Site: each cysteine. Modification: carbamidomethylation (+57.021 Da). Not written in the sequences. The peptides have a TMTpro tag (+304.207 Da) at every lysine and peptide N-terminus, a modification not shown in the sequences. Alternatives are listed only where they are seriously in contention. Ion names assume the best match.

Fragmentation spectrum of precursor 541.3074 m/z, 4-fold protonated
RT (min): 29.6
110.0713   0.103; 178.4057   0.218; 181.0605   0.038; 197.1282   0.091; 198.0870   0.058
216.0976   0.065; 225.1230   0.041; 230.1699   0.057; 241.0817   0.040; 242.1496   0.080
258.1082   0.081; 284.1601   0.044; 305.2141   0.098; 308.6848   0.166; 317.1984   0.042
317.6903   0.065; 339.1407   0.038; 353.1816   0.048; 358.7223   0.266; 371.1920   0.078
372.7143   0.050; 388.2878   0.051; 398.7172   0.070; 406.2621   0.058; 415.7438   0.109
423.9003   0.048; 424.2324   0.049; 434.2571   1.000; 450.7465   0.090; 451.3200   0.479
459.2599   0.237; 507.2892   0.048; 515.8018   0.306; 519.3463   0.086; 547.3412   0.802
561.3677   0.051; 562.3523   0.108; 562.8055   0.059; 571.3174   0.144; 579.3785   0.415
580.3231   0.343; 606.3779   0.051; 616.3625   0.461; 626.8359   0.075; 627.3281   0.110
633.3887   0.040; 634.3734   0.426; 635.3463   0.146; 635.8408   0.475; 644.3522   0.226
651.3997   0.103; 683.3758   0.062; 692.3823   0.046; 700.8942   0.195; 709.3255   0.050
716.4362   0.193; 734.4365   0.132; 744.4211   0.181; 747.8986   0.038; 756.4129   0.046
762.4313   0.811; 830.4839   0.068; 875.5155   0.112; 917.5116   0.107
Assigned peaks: imm(H) 110.0713 | int. SQ-18 198.0870 | int. SQ 216.0976 | int. QL 242.1496 | int. QE 258.1082 | intact tag 305.2141 | int. SNH 339.1407 | int. LQE-18 353.1816 | y3^2 358.7223 | int. LQE 371.1920 | a1 406.2621 | y4^2 415.7438 | b1 434.2571 | y5-17^2 450.7465 | y1 451.3200 | y5^2 459.2599 | y6-17^2 507.2892 | y6^2 515.8018 | a2 519.3463 | b2 547.3412 | y2-18 561.3677 | y2-17 562.3523 | y7-18^2 571.3174 | y2 579.3785 | y7^2 580.3231 | a3 606.3779 | b3-18 616.3625 | b3 634.3734 | y8-18^2 635.3463 | y8-17^2 635.8408 | y8^2 644.3522 | y9-17^2 692.3823 | y9^2 700.8942 | y3 716.4362 | a4 734.4365 | b4-18 744.4211 | y10-17^2 756.4129 | b4 762.4313 | y4 830.4839 | b5 875.5155 | y5 917.5116
Best candidate: ELSQLQELSNHQK (99%)
Calculated mass: 2161.1988 Da
Precursor mass error: +0.8 ppm
Backbone bonds with an ion: 12 of 12
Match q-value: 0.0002
From protein: Kinesin heavy chain isoform 5C (KIF5C, O60282)
Species: Homo sapiens
Observed mass: 2161.200 Da

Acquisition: Sample: Homo sapiens. Peptides were produced with trypsin as the protease. Fragment spectra were generated by HCD and measured on Orbitrap Fusion Lumos.